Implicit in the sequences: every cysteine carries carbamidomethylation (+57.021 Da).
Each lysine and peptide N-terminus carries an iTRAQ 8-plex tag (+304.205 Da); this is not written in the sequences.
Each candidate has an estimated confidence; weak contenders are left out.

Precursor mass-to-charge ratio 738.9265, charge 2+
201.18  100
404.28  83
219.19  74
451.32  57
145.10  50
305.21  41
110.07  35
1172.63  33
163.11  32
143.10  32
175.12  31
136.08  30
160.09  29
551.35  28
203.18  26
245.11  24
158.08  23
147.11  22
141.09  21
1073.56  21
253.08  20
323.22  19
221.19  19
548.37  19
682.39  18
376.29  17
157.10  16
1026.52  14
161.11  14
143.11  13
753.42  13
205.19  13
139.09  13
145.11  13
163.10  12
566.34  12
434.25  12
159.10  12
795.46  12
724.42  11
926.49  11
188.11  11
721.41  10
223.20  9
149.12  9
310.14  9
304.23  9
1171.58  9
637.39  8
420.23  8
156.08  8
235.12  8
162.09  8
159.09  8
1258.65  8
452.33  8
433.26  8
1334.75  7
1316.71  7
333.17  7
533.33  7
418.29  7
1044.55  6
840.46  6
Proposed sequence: VFMASADK
Probability: 90%
Also possible: -
Modified residues: only the fixed ones
Molecular formula: C52[13C]14H109N15[15N]2O18S
Precursor mass error: +7.9 ppm
Protein match: Putative mRNA export factor (C7M84_000402, A0A423TWP5)
Protein positions: 17-24
Precursor neutral mass: 1475.838 Da
Residues whose order the peaks leave open: none
Peak identities: 404.28 = b1, 451.32 = y1, 551.35 = b2, 1073.56 = y7, 682.39 = b3, 376.29 = a1, 1026.52 = b7, 753.42 = b4, 566.34 = y2, 795.46 = y5, 724.42 = y4, 926.49 = y6, 637.39 = y3, 840.46 = b5

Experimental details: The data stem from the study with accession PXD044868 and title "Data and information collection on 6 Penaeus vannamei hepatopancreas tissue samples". Organism(s): Penaeus vannamei. Recorded for this sample: material: hepatopancreas; treatment: white spot syndrome virus infection; time: 12 h post infection. The protease here was trypsin. Measured on Q Exactive HF.